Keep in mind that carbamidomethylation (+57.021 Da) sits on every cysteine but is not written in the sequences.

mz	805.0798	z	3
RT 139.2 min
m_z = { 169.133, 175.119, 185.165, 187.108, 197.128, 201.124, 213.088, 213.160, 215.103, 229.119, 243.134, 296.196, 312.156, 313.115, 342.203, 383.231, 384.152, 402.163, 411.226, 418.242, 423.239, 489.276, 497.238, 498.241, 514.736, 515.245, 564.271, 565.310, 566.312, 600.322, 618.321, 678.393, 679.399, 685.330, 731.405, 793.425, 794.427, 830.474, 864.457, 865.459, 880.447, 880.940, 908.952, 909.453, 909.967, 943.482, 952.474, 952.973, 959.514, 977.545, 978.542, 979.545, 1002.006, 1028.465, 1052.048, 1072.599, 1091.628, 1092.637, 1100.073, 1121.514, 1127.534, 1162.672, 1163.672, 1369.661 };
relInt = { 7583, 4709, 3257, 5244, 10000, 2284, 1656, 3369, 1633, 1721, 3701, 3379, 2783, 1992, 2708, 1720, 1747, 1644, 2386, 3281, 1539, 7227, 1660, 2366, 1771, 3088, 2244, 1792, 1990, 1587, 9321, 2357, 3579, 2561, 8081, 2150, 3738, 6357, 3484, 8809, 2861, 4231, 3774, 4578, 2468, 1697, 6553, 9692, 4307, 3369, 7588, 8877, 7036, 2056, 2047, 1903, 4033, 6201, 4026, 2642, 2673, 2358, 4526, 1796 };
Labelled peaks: 175.119 = y1 +R, 418.242 = y4 +TAA, 489.276 = y5 +A, 618.321 = y6 +E, 731.405 = y7 +I, 830.474 = y8 +V, 959.514 = y9 +E, 1072.599 = y10 +L, 880.447 = y16^2+, 908.952 = y17^2+ +G, 952.474 = y18^2+ +S, 1002.006 = y19^2+ +V, 1100.073 = y21^2+ +PV, 215.103 = b2 +DV, 312.156 = b3 +P, 411.226 = b4 +V, 187.108 = a2, 383.231 = a4, 296.196 = internal VPV, 342.203 = internal EVL, 909.453 = y17^2+ isotope, 952.973 = y18^2+ isotope
Call: DVPVVSGPQPDEVLEVIEATAAR with a sodium ion in place of a proton (+21.982 Da); the site is not settled
Probability: 0.90
Precursor neutral mass: 2412.218 Da

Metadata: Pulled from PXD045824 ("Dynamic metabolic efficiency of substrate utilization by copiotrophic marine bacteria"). Organisms in this study: Alteromonas macleodii and Ruegeria pomeroyi DSS-3. Conditions of this sample: strain: DSS-3; material: cells; medium: acetate. The proteins underwent trypsin digestion. MS/MS acquired on Orbitrap Fusion.